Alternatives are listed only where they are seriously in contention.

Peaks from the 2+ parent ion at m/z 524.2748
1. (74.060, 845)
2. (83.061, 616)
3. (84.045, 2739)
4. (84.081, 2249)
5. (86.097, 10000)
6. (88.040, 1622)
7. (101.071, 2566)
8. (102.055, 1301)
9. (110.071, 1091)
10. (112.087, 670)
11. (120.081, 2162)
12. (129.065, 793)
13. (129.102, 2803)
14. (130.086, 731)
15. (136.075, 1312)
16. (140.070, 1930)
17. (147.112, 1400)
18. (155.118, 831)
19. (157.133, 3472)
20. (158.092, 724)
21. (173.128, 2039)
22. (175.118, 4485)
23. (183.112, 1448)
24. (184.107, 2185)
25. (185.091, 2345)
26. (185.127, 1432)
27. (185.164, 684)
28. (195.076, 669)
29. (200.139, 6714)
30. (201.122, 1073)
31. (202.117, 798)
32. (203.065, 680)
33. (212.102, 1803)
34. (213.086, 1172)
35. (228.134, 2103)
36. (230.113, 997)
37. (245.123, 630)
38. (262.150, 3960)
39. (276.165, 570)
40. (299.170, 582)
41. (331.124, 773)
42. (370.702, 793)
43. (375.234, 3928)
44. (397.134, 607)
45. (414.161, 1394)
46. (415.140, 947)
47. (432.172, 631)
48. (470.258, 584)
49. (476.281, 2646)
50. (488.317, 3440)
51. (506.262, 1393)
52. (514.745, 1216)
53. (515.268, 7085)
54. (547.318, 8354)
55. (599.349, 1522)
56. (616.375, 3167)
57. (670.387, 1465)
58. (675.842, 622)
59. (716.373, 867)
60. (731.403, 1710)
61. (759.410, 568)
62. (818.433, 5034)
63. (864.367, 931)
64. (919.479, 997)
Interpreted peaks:
| m/z | ion |
|---|---|
| 175.12 | y(1)+ +R |
| 262.15 | y(2)+ +S |
| 375.23 | y(3)+ +L |
| 488.32 | y(4)+ +L |
| 616.38 | y(5)+ +Q |
| 731.40 | y(6)+ +D |
| 818.43 | y(7)+ +S |
| 919.48 | y(8)+ +T |
| 230.11 | b(2)+ +QT |
| 432.17 | b(4)+ +SD |
| 158.09 | y(1)-NH3+ |
| 245.12 | y(2)-NH3+ |
| 599.35 | y(5)-NH3+ |
| 212.10 | b(2)-H2O+ |
| 213.09 | b(2)-NH3+ |
| 414.16 | b(4)-H2O+ |
| 415.14 | b(4)-NH3+ |
| 101.07 | a(1)+ |
| 202.12 | a(2)+ |
| 515.27 | precursor-H2O++ |
| 173.13 | int LS-CO |
| 183.11 | int LS-H2O |
| 201.12 | int LS |
| 203.07 | int SD |
| 331.12 | int SDQ |
| 470.26 | int DQLL |
| 74.06 | T immonium |
| 84.05 | Q-NH3 immonium |
| 86.10 | L/I immonium |
| 88.04 | D immonium |
| 112.09 | R-NH3 immonium |
Assignment: QTSDQLLSR (0.99)
Modified residues: none
Elemental formula: C42H74N14O17
Calculated mass: 1046.5356 Da
Matched intensity: 55%
Backbone bonds with an ion: 8 of 8
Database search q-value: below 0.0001
Protein match: Laminin subunit gamma-2 (Lamc2, Q61092)
Residues whose order the peaks leave open: none

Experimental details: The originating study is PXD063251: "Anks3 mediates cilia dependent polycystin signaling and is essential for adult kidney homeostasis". Sample organism: Mus musculus. Experimental condition: strain: Pkd1 flox/flox; Pax8rtTA; TetOCre; material: primary kidney cell culture; extract: anti-Anks3 immunoprecipitate, 75 kDa gel band. The sample was digested using trypsin. The instrument used was Q Exactive Plus.